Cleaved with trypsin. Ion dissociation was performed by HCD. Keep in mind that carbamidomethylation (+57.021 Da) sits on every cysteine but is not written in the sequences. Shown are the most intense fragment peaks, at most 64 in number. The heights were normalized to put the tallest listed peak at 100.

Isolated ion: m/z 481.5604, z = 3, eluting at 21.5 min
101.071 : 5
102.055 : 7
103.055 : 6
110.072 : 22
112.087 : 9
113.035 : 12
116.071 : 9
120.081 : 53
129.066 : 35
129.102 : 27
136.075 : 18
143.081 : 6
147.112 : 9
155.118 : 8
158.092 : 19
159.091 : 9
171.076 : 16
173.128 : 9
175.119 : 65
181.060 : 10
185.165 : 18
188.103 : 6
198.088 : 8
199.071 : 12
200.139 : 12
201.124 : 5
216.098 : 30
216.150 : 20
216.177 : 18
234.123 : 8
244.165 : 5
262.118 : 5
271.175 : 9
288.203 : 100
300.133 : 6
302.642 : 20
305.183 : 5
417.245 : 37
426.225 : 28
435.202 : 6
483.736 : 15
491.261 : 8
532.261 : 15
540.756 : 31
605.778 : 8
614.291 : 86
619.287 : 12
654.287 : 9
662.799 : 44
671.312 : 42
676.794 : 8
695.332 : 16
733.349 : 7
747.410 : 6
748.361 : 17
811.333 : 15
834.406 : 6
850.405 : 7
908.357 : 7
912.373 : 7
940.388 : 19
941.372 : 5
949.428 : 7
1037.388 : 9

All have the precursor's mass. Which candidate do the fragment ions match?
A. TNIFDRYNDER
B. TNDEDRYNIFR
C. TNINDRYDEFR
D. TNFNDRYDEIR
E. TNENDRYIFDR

(D)

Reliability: confident, 99%
Fragment matches: 102.06 is imm. E, 112.09 is imm. R-NH3, 120.08 is imm. F, 136.08 is imm. Y, 158.09 is y1-NH3, 175.12 is y1, 188.10 is a2, 198.09 is b2-H2O, 199.07 is b2-NH3, 216.10 is b2, 234.12 is NF-CO internal, 262.12 is NF internal, 271.18 is y2-NH3, 288.20 is y2, 417.25 is y3, 426.23 is y6++, 435.20 is DRY internal, 483.74 is y7++, 540.76 is y8++, 605.78 is y9-NH3++, 614.29 is y9++, 662.80 is y10-NH3++, 671.31 is y10++, 695.33 is y5, 834.41 is y6-NH3, 949.43 is y7-NH3